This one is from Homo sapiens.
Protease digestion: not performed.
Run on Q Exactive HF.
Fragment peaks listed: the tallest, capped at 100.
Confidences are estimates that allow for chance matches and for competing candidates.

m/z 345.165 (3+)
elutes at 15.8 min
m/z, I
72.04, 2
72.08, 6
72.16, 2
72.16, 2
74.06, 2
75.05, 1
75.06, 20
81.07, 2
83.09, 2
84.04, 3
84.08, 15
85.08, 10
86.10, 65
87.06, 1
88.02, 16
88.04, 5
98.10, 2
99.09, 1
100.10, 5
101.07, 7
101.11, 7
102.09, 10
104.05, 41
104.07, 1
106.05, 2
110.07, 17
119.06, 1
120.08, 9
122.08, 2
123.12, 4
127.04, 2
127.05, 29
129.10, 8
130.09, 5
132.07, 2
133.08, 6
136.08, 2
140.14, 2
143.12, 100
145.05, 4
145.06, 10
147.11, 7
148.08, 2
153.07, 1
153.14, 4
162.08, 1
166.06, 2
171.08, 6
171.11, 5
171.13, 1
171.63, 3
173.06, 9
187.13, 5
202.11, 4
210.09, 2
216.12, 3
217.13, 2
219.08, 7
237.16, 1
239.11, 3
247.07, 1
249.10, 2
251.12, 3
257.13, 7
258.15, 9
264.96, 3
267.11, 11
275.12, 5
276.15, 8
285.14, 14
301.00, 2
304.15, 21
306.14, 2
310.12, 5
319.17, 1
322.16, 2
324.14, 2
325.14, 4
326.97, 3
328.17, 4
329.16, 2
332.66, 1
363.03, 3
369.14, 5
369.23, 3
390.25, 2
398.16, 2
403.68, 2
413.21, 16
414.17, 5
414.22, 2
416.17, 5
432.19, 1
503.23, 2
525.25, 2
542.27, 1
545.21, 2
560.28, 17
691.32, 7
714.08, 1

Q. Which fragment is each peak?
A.
mz,ion
147.11,y1 +K
74.06,y1++
276.15,y2 +E
413.21,y3 +H
560.28,y4 +F
691.32,y5 +M
403.68,y6++ +D
432.19,y7++ +G
171.11,b2 +GI
129.10,y1-H2O
130.09,y1-NH3
258.15,y2-H2O
542.27,y4-H2O
143.12,a2
145.06,internal GD-CO
173.06,internal GD
219.08,internal DM-CO
239.11,internal HE-CO
247.07,internal DM
249.10,internal HE-H2O
267.11,internal HE
285.14,internal FH
416.17,internal MFH
545.21,internal MFHE
84.04,imm. E-H2O
84.08,imm. K-NH3
86.10,imm. L/I
88.04,imm. D
101.11,imm. K
104.05,imm. M
110.07,imm. H
120.08,imm. F

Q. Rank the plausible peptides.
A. GIGDMFHEK
Chance of being right: 99%

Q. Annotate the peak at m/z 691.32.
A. Peak m/z 691.32 -> y5: the last 5 residues (MFHEK), charge 1+.

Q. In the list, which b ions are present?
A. b2.

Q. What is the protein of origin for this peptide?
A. Collagen alpha-2(VI) chain (COL6A2, P12110), residues 758 to 766.